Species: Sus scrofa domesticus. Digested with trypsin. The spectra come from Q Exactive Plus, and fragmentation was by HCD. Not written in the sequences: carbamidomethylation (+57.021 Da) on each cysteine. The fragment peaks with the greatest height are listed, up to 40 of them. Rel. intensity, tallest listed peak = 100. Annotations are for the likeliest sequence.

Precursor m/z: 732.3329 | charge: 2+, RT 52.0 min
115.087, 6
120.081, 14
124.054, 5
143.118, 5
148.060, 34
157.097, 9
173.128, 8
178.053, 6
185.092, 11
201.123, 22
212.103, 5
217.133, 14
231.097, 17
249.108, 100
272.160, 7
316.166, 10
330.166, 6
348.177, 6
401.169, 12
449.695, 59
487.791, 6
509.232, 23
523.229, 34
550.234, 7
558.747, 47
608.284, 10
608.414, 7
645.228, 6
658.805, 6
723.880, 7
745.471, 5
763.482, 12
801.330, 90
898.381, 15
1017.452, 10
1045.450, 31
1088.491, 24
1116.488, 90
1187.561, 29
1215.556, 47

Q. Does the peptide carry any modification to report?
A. The answer is no.

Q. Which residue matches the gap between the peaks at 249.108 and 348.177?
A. A gap of 99.069 fits valine (V), residue mass 99.068.

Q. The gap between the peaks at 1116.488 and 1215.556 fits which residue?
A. Here the gap is 99.068, a match for valine (V) with its residue mass of 99.068.

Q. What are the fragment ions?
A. 148.06 y1+, 249.11 y2+, 348.18 y3+, 801.33 b7+, 401.17 b7++, 898.38 b8+, 449.70 b8++, 1045.45 b9+, 523.23 b9++, 1116.49 b10+, 558.75 b10++, 1215.56 b11+, 608.28 b11++, 658.81 b12++, 231.10 y2-H2O+, 330.17 y3-H2O+, 550.23 b10-NH3++, 1017.45 a9+, 1088.49 a10+, 1187.56 a11+, 157.10 internal PS-CO, 173.13 internal VT-CO, 185.09 internal PS, 201.12 internal VT, 272.16 internal AVT, 316.17 internal PFA, 645.23 internal PSANCD, 120.08 immonium F

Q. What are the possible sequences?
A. RPSANCDPFAVTE
P(correct): 99%